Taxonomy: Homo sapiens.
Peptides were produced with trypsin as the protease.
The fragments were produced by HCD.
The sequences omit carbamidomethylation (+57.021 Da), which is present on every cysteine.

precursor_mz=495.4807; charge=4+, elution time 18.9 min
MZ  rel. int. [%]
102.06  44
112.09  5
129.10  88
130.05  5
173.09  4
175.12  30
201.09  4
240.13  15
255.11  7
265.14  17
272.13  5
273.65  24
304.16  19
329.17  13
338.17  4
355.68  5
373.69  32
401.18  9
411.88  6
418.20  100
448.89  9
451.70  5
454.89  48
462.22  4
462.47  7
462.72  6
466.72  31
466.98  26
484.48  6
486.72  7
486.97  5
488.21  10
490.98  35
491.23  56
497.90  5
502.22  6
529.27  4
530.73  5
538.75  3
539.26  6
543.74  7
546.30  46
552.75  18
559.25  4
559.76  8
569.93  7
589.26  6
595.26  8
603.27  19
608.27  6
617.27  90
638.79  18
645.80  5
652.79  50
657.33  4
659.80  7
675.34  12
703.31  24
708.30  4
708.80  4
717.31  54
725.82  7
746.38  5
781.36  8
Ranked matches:
1) DRSEEERTTEAEKNER: 99%
Monoisotopic mass: 1977.8988 Da; Precursor mass error: -2.6 ppm; Cleavages seen: 14 of 15; Protein match: Moesin (MSN, P26038); Location: 502-517; Taxon: Homo sapiens; Neutral mass: 1977.894 Da; Residues the ladder does not order: S3-E4
Interpreted peaks: 102.06 Imm-E, 112.09 Imm-R-NH3, 173.09 int. EA-CO, 175.12 y1, 201.09 int. EA, 255.11 b2-NH3, 265.14 y4-NH3²⁺, 272.13 b2, 273.65 y4²⁺, 304.16 y2, 329.17 y5-H2O²⁺, 338.17 y5²⁺, 373.69 y6²⁺, 401.18 y3-NH3, 411.88 y10³⁺, 418.20 y3, 451.70 b7²⁺, 454.89 y11³⁺, 466.72 y15⁴⁺, 466.98 y15⁴⁺ isotope, 488.21 b4, 490.98 precursor-H2O⁴⁺, 491.23 precursor-NH3⁴⁺, 497.90 y12³⁺, 502.22 b8²⁺, 529.27 y4-NH3, 539.26 y9²⁺, 543.74 b9-H2O²⁺, 546.30 y4, 552.75 b9²⁺, 559.25 b14³⁺, 569.93 y14³⁺, 608.27 b10-H2O²⁺, 617.27 b10²⁺, 652.79 b11²⁺, 657.33 y5-H2O, 675.34 y5, 708.30 b12-H2O²⁺, 708.80 b12-NH3²⁺, 717.31 b12²⁺, 746.38 y6, 781.36 b13²⁺